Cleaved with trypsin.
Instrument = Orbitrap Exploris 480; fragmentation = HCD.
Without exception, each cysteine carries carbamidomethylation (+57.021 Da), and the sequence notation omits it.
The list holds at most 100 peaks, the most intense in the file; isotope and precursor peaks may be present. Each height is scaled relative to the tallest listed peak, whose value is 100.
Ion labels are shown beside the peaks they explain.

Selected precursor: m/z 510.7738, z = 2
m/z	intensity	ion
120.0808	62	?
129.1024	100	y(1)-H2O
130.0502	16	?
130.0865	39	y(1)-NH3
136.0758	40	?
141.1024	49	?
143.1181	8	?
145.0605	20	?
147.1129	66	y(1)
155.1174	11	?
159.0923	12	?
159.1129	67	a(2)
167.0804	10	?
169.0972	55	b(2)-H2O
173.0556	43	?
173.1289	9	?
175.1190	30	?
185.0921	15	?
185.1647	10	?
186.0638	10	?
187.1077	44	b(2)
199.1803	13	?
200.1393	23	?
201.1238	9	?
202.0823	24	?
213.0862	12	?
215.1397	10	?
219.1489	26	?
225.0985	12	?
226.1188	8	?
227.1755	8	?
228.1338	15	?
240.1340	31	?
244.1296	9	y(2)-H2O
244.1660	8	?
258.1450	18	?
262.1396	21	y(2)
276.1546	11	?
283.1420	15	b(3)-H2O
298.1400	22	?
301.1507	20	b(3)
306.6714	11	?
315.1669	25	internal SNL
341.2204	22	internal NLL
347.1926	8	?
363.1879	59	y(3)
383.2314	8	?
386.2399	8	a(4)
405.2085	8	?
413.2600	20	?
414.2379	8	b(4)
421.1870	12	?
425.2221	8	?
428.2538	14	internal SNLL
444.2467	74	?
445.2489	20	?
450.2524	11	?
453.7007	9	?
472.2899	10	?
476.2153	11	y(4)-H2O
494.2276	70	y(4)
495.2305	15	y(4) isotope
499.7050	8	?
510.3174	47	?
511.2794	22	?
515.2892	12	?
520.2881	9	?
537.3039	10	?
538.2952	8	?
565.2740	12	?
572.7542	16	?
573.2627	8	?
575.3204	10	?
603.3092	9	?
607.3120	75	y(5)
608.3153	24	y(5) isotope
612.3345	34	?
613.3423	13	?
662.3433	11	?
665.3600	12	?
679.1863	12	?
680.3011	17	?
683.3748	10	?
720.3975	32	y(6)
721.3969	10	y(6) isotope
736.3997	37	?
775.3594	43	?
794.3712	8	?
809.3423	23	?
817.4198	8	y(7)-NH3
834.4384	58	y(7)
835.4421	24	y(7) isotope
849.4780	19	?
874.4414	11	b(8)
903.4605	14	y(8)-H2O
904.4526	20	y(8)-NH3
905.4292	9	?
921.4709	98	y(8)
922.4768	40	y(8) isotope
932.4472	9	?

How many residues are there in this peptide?
9 amino acid residues.

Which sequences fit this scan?
#1 VSNLLMTDK | 99%

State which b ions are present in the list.
b2, b3, b4 and b8.

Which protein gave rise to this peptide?
Cyclin-dependent kinase 10 (CDK10, Q15131), residues 166 to 174.